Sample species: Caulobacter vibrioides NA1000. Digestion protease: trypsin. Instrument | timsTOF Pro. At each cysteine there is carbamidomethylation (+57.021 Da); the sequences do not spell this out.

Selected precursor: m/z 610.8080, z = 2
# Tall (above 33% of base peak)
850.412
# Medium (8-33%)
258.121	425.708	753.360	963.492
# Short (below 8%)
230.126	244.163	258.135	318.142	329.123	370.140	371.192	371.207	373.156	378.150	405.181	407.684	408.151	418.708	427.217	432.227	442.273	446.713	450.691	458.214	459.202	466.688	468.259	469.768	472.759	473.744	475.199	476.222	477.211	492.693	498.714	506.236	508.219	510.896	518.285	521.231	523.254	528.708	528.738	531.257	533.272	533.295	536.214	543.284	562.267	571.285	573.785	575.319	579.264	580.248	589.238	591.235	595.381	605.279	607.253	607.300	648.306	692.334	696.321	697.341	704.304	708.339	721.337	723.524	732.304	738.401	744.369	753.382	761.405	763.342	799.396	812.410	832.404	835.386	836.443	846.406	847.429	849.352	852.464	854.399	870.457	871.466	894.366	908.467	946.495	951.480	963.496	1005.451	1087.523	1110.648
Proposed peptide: AWLPGYMSAPK, 0.98
Bond coverage: 5 of 10; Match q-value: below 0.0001; Protein match: Phosphoribosylformylglycinamidine synthase subunit PurL (purL, Q9A5F0); Taxon: Caulobacter vibrioides; Precursor neutral mass: 1219.601 Da; Order taken from the database: A1-W2, G5-Y6, M7-A9, P10-K11
Fragment annotation:
  230.13 a2
  244.16 y2
  258.12 b2
  258.14 y5-18^2+
  318.14 int. PGY
  371.21 b3
  425.71 y8^2+
  468.26 b4
  473.74 y9-17^2+
  533.27 y5
  536.21 int. PGYMS
  607.25 int. PGYMSA
  753.36 y7
  832.40 y8-18
  850.41 y8
  963.50 y9